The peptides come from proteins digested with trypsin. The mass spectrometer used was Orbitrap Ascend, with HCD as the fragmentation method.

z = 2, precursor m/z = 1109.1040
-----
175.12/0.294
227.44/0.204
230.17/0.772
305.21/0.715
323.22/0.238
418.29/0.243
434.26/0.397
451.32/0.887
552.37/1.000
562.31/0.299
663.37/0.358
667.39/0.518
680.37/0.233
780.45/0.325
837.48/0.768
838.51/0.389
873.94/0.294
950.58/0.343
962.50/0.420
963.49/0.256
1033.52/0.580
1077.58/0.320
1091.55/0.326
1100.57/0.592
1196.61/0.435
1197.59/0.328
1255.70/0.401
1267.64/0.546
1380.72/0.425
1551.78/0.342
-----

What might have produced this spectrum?
[+304.2071]-EQTGLEAYALGLDTK[+304.2071]
Certainty: 99%

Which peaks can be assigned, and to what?
305.21	tag ion
434.26	b1
451.32	y1
552.37	y2
562.31	b2
663.37	b3
667.39	y3
837.48	y5
950.58	y6
962.50	b6
1196.61	b8
1267.64	b9
1380.72	b10

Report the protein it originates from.
Lanosterol synthase (LSS, P48449, Homo sapiens), residues 47 to 61.